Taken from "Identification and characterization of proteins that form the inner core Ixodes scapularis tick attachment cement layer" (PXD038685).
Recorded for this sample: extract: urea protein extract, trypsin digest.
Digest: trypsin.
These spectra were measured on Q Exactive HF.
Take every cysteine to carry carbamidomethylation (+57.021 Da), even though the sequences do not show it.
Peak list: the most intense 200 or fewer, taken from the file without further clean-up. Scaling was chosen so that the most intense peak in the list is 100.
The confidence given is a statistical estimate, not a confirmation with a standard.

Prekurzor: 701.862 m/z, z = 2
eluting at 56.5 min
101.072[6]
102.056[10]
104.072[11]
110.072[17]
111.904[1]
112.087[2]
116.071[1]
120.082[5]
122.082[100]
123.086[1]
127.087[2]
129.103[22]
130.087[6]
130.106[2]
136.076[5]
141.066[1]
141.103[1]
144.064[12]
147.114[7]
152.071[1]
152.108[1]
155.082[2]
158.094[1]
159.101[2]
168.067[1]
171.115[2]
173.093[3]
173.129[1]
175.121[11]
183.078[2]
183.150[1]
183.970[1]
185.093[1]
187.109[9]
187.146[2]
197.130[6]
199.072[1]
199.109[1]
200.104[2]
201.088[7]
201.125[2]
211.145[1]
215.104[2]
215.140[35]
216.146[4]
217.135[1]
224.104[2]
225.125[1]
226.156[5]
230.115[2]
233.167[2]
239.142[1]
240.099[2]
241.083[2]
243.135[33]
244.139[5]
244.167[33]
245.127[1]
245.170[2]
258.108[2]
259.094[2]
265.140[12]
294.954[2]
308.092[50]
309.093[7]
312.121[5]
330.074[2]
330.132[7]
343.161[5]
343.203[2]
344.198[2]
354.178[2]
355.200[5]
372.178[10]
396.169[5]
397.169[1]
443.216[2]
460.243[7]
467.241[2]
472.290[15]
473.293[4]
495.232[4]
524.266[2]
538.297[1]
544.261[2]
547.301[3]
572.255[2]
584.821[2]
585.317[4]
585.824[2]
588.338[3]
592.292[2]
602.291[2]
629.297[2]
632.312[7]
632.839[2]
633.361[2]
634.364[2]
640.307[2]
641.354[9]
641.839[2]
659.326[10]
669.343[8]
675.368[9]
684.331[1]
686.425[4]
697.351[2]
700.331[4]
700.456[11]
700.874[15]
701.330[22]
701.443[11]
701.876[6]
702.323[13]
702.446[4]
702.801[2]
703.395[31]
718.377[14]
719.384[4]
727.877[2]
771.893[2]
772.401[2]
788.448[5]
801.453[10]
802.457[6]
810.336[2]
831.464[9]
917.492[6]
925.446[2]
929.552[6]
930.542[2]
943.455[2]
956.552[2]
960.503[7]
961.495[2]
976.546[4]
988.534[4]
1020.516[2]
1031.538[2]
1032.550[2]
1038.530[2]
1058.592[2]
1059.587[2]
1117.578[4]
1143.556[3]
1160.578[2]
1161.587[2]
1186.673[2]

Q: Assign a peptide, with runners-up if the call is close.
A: ELEAELDAEQKK
Match probability: 0.95

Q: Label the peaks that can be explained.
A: imm Q (101.072), a1 (102.056), y1-H2O (129.103), y1-NH3 (130.087), y1-H2O M+1 (130.106), y1 (147.114), a2 (215.140), a2 M+1 (216.146), b2-H2O (225.125), b2 (243.135), b2 M+1 (244.139), internal EAE-H2O (312.121), internal EAE (330.132), b3 (372.178), b4 (443.216), a5 (544.261), b5 (572.255), y6 (718.377), y6 M+1 (719.384), y7 (831.464), y8 (960.503), y9 (1031.538), y9 M+1 (1032.550), y10-NH3 (1143.556), y10 (1160.578), y10 M+1 (1161.587)
Further peaks fit a co-eluting peptide: DVQEKDTIPLSR/2 at m/z 700.88, with y1 (175.121), b2 (215.104), b3 (343.161), y4 (472.290), y6 (686.425), y7 (801.453), y8 (929.552), y9 (1058.592)